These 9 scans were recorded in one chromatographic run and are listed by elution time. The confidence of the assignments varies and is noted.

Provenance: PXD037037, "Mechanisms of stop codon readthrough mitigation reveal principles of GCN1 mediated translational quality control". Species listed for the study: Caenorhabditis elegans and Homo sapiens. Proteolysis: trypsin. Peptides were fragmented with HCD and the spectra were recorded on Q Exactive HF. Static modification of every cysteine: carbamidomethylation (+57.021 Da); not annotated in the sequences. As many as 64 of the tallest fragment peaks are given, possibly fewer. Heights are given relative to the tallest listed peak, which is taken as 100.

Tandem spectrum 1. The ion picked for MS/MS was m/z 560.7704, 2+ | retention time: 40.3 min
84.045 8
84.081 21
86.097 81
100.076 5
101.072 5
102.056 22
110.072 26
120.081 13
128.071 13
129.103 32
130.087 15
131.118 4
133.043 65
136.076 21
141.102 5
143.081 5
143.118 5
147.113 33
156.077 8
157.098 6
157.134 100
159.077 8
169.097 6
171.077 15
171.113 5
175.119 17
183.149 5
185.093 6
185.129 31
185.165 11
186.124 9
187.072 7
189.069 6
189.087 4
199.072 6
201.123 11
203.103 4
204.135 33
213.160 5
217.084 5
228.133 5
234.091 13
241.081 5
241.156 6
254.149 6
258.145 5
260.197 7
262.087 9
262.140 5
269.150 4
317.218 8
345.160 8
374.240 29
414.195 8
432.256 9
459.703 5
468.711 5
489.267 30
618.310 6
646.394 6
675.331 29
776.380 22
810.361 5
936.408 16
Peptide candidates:
  ALCTGEN(+0.98)GIGK	99%
Modified residues: deamidation on N7
Share of listed intensity explained: 71%
Cleavages seen: 9 of 10
Organism: Caenorhabditis elegans
Observed mass: 1119.526 Da
What each peak is:
147.113  y1
204.135  y2
317.218  y3
374.240  y4
489.267  y5
618.310  y6
675.331  y7
776.380  y8
936.408  y9
468.711  y9++
185.129  b2
345.160  b3
129.103  y1-H2O
130.087  y1-NH3
186.124  y2-H2O
459.703  y9-H2O++
157.134  a2
143.118  int. GI-CO
159.077  int. TG
171.113  int. GI
187.072  int. GE
228.133  int. GIG
234.091  int. CT-CO
262.087  int. CT
84.045  imm. E-H2O
84.081  imm. K-NH3
86.097  imm. L/I
102.056  imm. E
133.043  imm. C(cam)

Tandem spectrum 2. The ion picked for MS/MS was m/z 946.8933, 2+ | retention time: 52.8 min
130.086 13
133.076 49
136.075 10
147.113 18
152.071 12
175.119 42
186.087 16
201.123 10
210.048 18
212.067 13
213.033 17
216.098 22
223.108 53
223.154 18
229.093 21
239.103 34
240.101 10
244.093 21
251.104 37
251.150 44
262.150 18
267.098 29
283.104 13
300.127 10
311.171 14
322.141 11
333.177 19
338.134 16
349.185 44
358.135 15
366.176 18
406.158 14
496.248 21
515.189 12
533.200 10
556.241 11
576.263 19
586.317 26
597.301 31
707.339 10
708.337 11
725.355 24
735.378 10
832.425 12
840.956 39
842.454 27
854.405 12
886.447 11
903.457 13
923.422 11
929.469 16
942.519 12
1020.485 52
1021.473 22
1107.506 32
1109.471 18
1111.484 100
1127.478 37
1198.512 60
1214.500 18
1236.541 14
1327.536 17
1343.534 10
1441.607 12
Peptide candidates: unassigned
Observed mass: 1891.772 Da

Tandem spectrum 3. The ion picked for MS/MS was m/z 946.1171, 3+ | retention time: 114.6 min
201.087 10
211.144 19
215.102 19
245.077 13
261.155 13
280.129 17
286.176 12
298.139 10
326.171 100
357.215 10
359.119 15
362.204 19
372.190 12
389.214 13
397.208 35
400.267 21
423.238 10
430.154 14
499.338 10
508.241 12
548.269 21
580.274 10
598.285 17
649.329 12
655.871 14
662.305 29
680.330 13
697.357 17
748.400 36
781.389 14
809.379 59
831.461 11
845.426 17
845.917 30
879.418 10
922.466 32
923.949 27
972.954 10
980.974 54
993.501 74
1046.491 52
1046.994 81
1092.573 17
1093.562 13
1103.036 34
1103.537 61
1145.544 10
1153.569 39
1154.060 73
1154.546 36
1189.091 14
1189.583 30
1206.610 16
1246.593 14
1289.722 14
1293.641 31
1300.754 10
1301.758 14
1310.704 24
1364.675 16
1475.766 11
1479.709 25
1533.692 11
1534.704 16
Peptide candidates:
  VDENATLMNGVETTGPARDDVPETFR via the M+2 peak	85%
  VDEN(+0.98)ATLMNGVETTGPARDDVPETFR via the M+1 peak	15%
The 1 Da shift has two readings: isotope or deamidation.
Modified residues: none
Share of listed intensity explained: 44%
Cleavages seen: 13 of 25
Organism: Caenorhabditis elegans
Observed mass: 2835.329 Da (M+2 peak)
What each peak is (best match):
423.238  y3
649.329  y5
748.400  y6
680.330  y12++
781.389  y14++
845.917  y15++
923.949  y17++
980.974  y18++
1046.491  y19++
1103.036  y20++
1153.569  y21++
1189.091  y22++
215.102  b2
845.426  y7-H2O
286.176  int. ATL
326.171  int. VPE
359.119  int. DEN
430.154  int. DENA
1046.994  y19++ isotope
1103.537  y20++ isotope
1189.583  y22++ isotope

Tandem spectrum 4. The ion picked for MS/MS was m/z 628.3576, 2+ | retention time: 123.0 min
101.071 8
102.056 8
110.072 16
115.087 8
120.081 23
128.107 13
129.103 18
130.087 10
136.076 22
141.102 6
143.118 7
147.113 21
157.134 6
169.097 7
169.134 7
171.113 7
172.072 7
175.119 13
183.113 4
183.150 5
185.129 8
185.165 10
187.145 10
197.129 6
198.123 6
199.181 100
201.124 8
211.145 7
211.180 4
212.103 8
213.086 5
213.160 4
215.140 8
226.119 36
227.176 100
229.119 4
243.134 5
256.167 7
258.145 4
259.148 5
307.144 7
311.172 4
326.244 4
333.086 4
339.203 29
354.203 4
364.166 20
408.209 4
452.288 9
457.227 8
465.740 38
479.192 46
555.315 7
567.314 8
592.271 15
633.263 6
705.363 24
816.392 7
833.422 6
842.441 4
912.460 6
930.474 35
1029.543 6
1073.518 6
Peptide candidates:
  LIVPQLIN(+0.98)GCK	99%
Modified residues: deamidation on N8
Share of listed intensity explained: 70%
Cleavages seen: 9 of 10
Organism: Caenorhabditis elegans
Observed mass: 1254.701 Da
What each peak is:
147.113  y1
307.144  y2
364.166  y3
479.192  y4
592.271  y5
705.363  y6
833.422  y7
930.474  y8
465.740  y8++
1029.543  y9
227.176  b2
326.244  b3
129.103  y1-H2O
130.087  y1-NH3
816.392  y7-NH3
457.227  y8-NH3++
199.181  a2
169.134  int. VP-CO
185.165  int. IV-CO
197.129  int. VP
198.123  int. PQ-CO
201.124  int. IN(+0.98)-CO
213.160  int. IV
226.119  int. PQ
229.119  int. IN(+0.98)
333.086  int. N(+0.98)GC
339.203  int. PQL
452.288  int. PQLI
567.314  int. PQLIN(+0.98)
101.071  imm. Q

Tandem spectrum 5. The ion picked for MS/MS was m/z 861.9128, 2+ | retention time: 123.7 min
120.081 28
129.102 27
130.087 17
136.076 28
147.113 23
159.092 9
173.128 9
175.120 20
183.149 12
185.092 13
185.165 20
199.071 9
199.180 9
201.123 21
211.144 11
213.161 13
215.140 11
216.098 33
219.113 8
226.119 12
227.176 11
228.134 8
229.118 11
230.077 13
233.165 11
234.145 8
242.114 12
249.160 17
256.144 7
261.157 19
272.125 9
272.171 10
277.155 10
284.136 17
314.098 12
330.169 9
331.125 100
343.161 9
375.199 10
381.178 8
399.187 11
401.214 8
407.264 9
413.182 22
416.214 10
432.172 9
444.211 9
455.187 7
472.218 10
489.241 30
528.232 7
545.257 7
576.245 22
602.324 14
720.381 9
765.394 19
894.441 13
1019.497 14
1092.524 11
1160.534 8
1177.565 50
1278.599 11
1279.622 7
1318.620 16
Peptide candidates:
  TNDLTPWEYINNNK via the M+1 peak	99%
Modified residues: none
Share of listed intensity explained: 64%
Cleavages seen: 11 of 13
Observed mass: 1721.811 Da (M+1 peak)
What each peak is:
147.113  y1
261.157  y2
375.199  y3
489.241  y4
602.324  y5
765.394  y6
894.441  y7
1177.565  y9
1278.599  y10
216.098  b2
331.125  b3
444.211  b4
545.257  b5
129.102  y1-H2O
130.087  y1-NH3
472.218  y4-NH3
1160.534  y9-NH3
199.071  b2-NH3
314.098  b3-NH3
528.232  b5-NH3
416.214  a4
201.123  int. DL-CO
215.140  int. LT
228.134  int. IN
229.118  int. DL
230.077  int. ND
249.160  int. YI-CO
277.155  int. YI
330.169  int. DLT
343.161  int. NDL
413.182  int. PWE
576.245  int. PWEY
136.076  imm. Y
159.092  imm. W

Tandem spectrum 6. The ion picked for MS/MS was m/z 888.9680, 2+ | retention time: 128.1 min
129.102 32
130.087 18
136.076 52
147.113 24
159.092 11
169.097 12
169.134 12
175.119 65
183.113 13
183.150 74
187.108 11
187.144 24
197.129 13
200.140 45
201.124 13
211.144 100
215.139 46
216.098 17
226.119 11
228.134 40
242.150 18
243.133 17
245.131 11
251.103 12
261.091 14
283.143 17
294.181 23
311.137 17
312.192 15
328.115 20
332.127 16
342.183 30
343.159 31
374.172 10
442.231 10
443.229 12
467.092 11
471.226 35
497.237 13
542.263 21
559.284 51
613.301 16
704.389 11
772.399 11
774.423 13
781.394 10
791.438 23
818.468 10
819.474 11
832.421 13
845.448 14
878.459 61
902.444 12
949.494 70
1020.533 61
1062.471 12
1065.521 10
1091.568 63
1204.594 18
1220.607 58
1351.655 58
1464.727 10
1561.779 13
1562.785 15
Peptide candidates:
  ITPLMEAAASSSETIVR via the M+1 peak	99%
Modified residues: none
Share of listed intensity explained: 50%
Cleavages seen: 11 of 16
Organism: Caenorhabditis elegans
Observed mass: 1775.921 Da (M+1 peak)
What each peak is:
175.119  y1
704.389  y6
791.438  y7
878.459  y8
949.494  y9
1020.533  y10
1091.568  y11
1220.607  y12
1351.655  y13
1464.727  y14
1561.779  y15
781.394  y15++
215.139  b2
312.192  b3
772.399  y15-H2O++
197.129  b2-H2O
294.181  b3-H2O
187.144  a2
332.127  int. MEA
342.183  int. PLM
343.159  int. EAAA
374.172  int. LME
443.229  int. TPLM
471.226  int. PLME
542.263  int. PLMEA
613.301  int. PLMEAA
1562.785  y15 isotope

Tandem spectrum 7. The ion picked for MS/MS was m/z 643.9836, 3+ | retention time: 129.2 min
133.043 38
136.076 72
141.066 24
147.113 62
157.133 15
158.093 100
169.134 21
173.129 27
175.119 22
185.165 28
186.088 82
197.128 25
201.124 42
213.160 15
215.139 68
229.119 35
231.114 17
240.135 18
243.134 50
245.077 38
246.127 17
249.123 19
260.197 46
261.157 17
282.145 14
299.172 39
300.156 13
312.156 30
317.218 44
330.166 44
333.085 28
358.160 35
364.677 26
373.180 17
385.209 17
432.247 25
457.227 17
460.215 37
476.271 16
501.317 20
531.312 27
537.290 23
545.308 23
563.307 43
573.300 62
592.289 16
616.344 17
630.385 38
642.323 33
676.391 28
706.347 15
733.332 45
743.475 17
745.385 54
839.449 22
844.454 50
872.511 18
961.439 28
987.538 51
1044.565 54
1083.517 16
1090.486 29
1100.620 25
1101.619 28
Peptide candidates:
  RTDSLCLDEYLSSELK via the M+1 peak	99%
Modified residues: only the fixed ones
Share of listed intensity explained: 33%
Cleavages seen: 12 of 15
Organism: Caenorhabditis elegans
Observed mass: 1928.929 Da (M+1 peak)
What each peak is:
147.113  y1
260.197  y2
476.271  y4
563.307  y5
676.391  y6
839.449  y7
1083.517  y9
373.180  b3
460.215  b4
573.300  b5
733.332  b6
961.439  b8
1090.486  b9
358.160  b6-H2O++
545.308  a5
312.156  int. SEL-H2O
330.166  int. SEL
133.043  imm. C(cam)
136.076  imm. Y

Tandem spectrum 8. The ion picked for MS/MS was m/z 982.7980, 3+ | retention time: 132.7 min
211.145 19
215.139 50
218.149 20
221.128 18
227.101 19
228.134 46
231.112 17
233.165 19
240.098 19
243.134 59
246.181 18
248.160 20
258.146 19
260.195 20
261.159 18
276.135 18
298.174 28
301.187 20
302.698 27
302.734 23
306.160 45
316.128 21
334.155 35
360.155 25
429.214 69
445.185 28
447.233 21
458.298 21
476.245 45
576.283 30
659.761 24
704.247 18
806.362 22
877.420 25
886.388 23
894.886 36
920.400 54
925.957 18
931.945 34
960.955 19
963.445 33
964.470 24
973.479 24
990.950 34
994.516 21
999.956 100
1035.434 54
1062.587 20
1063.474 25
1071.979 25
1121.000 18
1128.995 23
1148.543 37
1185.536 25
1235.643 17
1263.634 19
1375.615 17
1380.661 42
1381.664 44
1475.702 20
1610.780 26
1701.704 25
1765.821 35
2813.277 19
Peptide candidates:
  IEWFLNGSPLSSGGNTHIDNNTDNNTK via the M+1 peak	90%
Modified residues: none
Share of listed intensity explained: 39%
Cleavages seen: 12 of 26
Organism: Caenorhabditis elegans
Observed mass: 2945.372 Da (M+1 peak)
What each peak is:
248.160  y2
476.245  y4
806.362  y7
920.400  y8
1035.434  y9
894.886  y17++
999.956  y19++
1071.979  y21++
1128.995  y22++
1185.536  y23++
243.134  b2
429.214  b3
576.283  b4
886.388  y17-NH3++
990.950  y19-H2O++
1063.474  y21-NH3++
215.139  a2
298.174  int. SPL

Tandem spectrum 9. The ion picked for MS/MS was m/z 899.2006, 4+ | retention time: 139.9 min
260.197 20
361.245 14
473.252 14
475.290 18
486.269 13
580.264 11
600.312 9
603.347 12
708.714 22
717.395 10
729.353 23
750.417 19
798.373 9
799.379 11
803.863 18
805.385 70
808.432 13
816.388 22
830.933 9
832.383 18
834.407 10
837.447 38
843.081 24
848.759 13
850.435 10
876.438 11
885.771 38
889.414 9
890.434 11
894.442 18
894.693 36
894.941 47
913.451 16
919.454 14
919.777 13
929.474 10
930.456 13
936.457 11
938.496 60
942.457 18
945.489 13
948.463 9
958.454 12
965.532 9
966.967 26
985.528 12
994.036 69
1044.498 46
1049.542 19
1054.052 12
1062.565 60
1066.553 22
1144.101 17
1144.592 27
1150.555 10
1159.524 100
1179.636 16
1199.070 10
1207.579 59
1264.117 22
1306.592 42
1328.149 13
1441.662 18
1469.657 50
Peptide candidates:
  TRVENESLDDFYHGLRPPTADLQTSFQNTLK via the M+1 peak	99%
Modified residues: none
Share of listed intensity explained: 86%
Cleavages seen: 21 of 30
Organism: Caenorhabditis elegans
Observed mass: 3592.773 Da (M+1 peak)
What each peak is:
260.197  y2
361.245  y3
475.290  y4
603.347  y5
750.417  y6
837.447  y7
938.496  y8
1066.553  y9
1179.636  y10
830.933  y15++
965.532  y17++
994.036  y18++
1062.565  y19++
708.714  y19+++
1144.101  y20++
850.435  y22+++
486.269  b4
600.312  b5
729.353  b6
816.388  b7
929.474  b8
1044.498  b9
1159.524  b10
580.264  b10++
1306.592  b11
1469.657  b12
803.863  b13++
832.383  b14++
966.967  b16++
1207.579  b21++
805.385  b21+++
1264.117  b22++
843.081  b22+++
1328.149  b23++
885.771  b23+++
919.454  b24+++
948.463  b25+++
1049.542  y9-NH3
985.528  y18-NH3++
1054.052  y19-NH3++
798.373  b7-H2O
958.454  b16-NH3++
1199.070  b21-NH3++
1441.662  a12
894.442  precursor-H2O++++
894.693  precursor-NH3++++
799.379  b7-H2O isotope
894.941  precursor-NH3++++ isotope